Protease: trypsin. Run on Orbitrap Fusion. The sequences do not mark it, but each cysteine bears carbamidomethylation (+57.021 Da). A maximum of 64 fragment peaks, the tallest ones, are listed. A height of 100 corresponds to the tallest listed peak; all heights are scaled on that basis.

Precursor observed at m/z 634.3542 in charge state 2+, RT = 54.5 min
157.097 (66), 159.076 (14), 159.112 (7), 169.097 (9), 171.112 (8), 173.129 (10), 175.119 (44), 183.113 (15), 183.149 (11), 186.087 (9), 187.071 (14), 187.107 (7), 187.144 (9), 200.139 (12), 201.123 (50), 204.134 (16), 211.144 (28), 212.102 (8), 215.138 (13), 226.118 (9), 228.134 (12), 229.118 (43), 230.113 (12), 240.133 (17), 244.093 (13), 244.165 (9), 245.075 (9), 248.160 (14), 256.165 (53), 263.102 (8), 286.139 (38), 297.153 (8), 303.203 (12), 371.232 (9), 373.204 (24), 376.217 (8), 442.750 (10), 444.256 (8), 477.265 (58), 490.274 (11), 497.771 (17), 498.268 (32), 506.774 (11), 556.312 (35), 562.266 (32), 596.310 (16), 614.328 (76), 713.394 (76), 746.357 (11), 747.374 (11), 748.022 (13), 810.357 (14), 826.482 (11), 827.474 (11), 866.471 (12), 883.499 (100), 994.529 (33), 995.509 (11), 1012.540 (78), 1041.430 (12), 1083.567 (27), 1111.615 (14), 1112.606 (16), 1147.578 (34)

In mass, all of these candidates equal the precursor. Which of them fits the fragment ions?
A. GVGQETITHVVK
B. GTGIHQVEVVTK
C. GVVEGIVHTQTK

Choice C, GVVEGIVHTQTK. The number of matched b and y ions is 3 for A, 2 for B and 13 for C.

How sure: 99%
Annotation: 157.097 b2, 159.076 int. EG-CO, 171.112 int. GI, 187.071 int. EG, 201.123 int. VE-CO, 212.102 int. TQ-H2O, 229.118 int. VE, 230.113 int. TQ, 248.160 y2, 256.165 b3, 286.139 int. VEG, 376.217 y3, 477.265 y4, 497.771 y9-H2O++, 506.774 y9++, 556.312 y10++, 596.310 y5-H2O, 614.328 y5, 713.394 y6, 826.482 y7, 866.471 y8-NH3, 883.499 y8, 994.529 y9-H2O, 995.509 y9-NH3, 1012.540 y9, 1111.615 y10